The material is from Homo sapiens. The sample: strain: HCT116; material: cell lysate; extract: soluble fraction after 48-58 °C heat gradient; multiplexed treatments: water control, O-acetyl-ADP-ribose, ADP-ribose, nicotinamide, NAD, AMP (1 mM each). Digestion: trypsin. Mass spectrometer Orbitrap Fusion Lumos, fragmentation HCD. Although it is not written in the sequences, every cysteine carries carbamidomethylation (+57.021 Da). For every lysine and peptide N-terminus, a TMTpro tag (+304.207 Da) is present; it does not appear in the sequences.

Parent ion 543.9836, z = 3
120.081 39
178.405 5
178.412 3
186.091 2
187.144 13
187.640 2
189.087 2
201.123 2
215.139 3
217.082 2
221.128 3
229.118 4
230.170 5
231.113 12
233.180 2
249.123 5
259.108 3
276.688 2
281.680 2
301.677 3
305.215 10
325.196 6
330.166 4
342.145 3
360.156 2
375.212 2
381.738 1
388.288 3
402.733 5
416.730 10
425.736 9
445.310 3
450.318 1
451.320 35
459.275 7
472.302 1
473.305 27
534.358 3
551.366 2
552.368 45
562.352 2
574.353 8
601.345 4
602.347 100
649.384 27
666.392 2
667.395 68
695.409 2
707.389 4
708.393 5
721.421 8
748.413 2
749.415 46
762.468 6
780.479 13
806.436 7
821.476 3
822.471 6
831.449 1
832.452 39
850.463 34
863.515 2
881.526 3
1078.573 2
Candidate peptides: {"PAEFTIDTK": 0.99}
Mods: only the fixed ones
Elemental formula: C62[13C]14H122N12[15N]4O22
Theoretical neutral mass: 1628.9271 Da
Bond coverage: 7 of 8
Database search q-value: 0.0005
Measured neutral mass: 1628.929 Da
Annotation: Imm-F (120.081), int TI-CO (187.144), int DT-CO (189.087), int ID-CO (201.123), int TI (215.139), int DT (217.082), int FT-CO (221.128), int ID (229.118), int FT-H2O (231.113), int FT (249.123), y2++ (276.688), intact tag (305.215), y3-H2O++ (325.196), int TID (330.166), y4-H2O++ (381.738), a2+ (445.310), y1+ (451.320), b2+ (473.305), y2-H2O+ (534.358), y2+ (552.368), a3+ (574.353), b3+ (602.347), y3-H2O+ (649.384), y3+ (667.395), a4+ (721.421), b4+ (749.415), y4-H2O+ (762.468), y4+ (780.479), a5+ (822.471), b5-H2O+ (832.452), b5+ (850.463), y5-H2O+ (863.515), y5+ (881.526), b7+ (1078.573)